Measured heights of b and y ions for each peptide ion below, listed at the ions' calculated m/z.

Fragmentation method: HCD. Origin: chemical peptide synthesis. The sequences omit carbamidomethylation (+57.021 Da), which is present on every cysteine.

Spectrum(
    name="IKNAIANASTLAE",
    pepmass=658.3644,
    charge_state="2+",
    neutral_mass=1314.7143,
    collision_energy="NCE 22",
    peaks=[(148.060, 39, "y1+"), (219.098, 100, "y2+"), (242.186, 9, "b2+"), (332.182, 17, "y3+"), (356.229, 2, "b3+"), (398.737, 1, "b8++"), (427.266, 13, "b4+"), (433.229, 10, "y4+"), (442.253, 1, "b9++"), (492.777, 25, "b10++"), (520.261, 14, "y5+"), (540.350, 39, "b5+"), (549.319, 34, "b11++"), (584.838, 41, "b12++"), (591.298, 10, "y6+"), (611.388, 17, "b6+"), (705.341, 8, "y7+"), (725.430, 8, "b7+"), (776.378, 18, "y8+"), (796.468, 10, "b8+"), (883.500, 5, "b9+"), (889.463, 4, "y9+"), (960.500, 1, "y10+"), (984.547, 18, "b10+"), (1074.543, 2, "y11+"), (1097.631, 29, "b11+"), (1168.668, 10, "b12+"), (1202.638, 1, "y12+")]
)

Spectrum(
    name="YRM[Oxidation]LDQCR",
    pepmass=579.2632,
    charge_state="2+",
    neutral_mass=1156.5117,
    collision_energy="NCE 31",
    peaks=[(175.119, 21, "y1+"), (320.172, 10, "b2+"), (335.150, 4, "y2+"), (463.208, 100, "y3+"), (578.235, 9, "y4+"), (691.319, 11, "y5+"), (695.318, 48, "b5+"), (823.377, 9, "b6+"), (838.355, 17, "y6+"), (994.456, 4, "y7+")]
)

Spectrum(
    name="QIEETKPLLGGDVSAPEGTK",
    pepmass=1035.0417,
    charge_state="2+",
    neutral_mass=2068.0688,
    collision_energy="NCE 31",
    peaks=[(147.113, 6, "y1+"), (242.150, 14, "b2+"), (248.160, 4, "y2+"), (305.182, 13, "y3+"), (371.193, 9, "b3+"), (500.235, 11, "b4+"), (531.277, 83, "y5+"), (601.283, 7, "b5+"), (602.314, 14, "y6+"), (670.856, 6, "y14++"), (689.346, 13, "y7+"), (729.378, 6, "b6+"), (734.904, 8, "y15++"), (785.428, 5, "y16++"), (788.415, 9, "y8+"), (903.442, 4, "y9+"), (914.470, 8, "y18++"), (960.463, 9, "y10+"), (971.012, 8, "y19++"), (1017.485, 42, "y11+"), (1130.569, 9, "y12+"), (1243.653, 6, "y13+"), (1340.706, 100, "y14+"), (1468.801, 9, "y15+"), (1569.848, 8, "y16+")]
)

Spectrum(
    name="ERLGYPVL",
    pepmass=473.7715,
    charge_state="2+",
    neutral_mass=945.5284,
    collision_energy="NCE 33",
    peaks=[(132.102, 16, "y1+"), (231.170, 1, "y2+"), (286.151, 1, "b2+"), (310.164, 2, "b5++"), (328.223, 4, "y3+"), (358.690, 17, "b6++"), (399.235, 1, "b3+"), (456.257, 6, "b4+"), (491.286, 1, "y4+"), (619.320, 100, "b5+"), (716.373, 2, "b6+"), (815.441, 16, "b7+")]
)